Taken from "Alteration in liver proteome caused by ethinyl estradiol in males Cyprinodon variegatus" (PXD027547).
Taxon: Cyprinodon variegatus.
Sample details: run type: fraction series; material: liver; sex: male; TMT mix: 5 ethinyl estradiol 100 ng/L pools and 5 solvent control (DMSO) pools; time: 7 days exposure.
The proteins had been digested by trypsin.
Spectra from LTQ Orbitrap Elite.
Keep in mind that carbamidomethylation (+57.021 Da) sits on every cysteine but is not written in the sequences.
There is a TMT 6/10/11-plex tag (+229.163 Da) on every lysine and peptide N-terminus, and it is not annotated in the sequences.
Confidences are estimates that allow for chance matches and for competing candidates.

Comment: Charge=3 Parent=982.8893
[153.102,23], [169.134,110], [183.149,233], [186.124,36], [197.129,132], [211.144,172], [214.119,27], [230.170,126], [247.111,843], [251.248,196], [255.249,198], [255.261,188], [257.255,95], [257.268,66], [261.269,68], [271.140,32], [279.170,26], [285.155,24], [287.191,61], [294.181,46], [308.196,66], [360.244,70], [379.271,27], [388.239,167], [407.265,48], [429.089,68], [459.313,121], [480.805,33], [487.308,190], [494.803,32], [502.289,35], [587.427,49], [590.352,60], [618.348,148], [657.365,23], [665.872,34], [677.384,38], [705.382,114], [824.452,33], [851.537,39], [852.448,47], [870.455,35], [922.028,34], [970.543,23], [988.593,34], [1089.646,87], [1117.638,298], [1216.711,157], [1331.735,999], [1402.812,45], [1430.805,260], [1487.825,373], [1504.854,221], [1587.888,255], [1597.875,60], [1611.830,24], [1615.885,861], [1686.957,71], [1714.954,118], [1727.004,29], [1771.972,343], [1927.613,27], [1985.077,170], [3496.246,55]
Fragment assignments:
ion	m/z
int. VP-CO	169.13
int. PI-CO	183.15
int. VN-CO	186.12
int. VP	197.13
int. PI	211.14
int. VN	214.12
whole tag	230.17
y(2)	247.11
int. GVN	271.14
int. VGQ	285.16
int. PVP	294.18
int. PIP	308.20
int. VPIP	407.27
b(4) 2+	494.80
b(1)	587.43
b(7)-H2O 2+	657.37
b(3)	851.54
b(4)	988.59
a(5)	1089.65
b(5)	1117.64
b(6)	1216.71
b(7)	1331.74
a(8)	1402.81
b(8)	1430.81
b(9)	1487.83
a(10)	1587.89
b(10)-H2O	1597.88
b(10)	1615.89
a(11)	1686.96
b(11)	1714.95
b(12)	1771.97
b(14)	1985.08
Best candidate: KYTHEVDVGQVGVNVPIPVPLPM [very high, 99%]
Modifications: only the fixed ones
Elemental formula: C130[13C]8H222N30[15N]2O36S
Precursor error: +0.2 ppm
Explained intensity: 71%
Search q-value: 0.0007
Source protein: Methylmalonate-semialdehyde/malonate-semialdehyde dehydrogenase [acylating], mitochondrial (A0A3Q2EJU0)
Protein positions: 450-472
Taxon: Cyprinodon variegatus
Peptide ends: one end was not made by the enzyme